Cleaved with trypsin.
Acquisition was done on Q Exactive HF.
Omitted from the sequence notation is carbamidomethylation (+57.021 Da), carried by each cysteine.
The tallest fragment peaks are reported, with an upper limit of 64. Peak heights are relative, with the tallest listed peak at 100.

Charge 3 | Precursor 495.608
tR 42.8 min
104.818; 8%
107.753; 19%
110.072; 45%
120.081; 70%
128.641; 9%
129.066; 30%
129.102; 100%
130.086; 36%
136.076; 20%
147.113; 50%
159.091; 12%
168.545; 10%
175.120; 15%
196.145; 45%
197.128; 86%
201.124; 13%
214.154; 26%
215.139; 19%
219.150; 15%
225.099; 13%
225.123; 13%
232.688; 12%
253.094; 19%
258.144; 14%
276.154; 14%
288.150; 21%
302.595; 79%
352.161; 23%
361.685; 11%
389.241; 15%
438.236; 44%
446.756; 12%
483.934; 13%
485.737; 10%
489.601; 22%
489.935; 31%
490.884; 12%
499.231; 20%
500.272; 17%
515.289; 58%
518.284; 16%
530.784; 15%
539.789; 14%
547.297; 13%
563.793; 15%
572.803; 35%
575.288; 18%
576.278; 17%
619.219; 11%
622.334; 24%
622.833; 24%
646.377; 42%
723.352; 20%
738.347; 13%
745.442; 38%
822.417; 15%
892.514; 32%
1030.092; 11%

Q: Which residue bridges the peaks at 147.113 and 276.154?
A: Spacing 129.041 -> glutamate (E), residue mass 129.043.

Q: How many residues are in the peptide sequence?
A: 12 residues.

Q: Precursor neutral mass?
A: 1483.802 Da, the result of (m/z minus 1.00728) times 3.

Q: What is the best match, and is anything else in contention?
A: QIVDHFVKELEK
Probability: 0.99

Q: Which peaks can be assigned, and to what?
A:
imm H	110.072
imm F	120.081
y1-18	129.102
y1-17	130.086
y1	147.113
a2	214.154
int(DH-28)	225.099
b2-17	225.123
int(DH)	253.094
y2-18	258.144
y2	276.154
b5-18(2+)	288.150
int(VDH)	352.161
b6-18(2+)	361.685
y3	389.241
b4-18	438.236
y7(2+)	446.756
precursor-18(3+)	489.601
precursor-17(3+)	489.935
int(VDHF)	499.231
y4-18	500.272
y8(2+)	515.289
y4	518.284
b9-18(2+)	539.789
y9-18(2+)	563.793
y9(2+)	572.803
b5-18	575.288
b5-17	576.278
y10(2+)	622.334
y10(2+) 13C	622.833
y5	646.377
b6-17	723.352
y6	745.442
b7-17	822.417
y7	892.514

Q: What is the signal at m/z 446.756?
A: That's y7(2+) at m/z 446.756, in other words the last 7 residues (FVKELEK), charge 2+.

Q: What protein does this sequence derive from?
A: Phosphotransferase (ASPBRDRAFT_37727, A0A1L9UUM8), residues 43 to 54.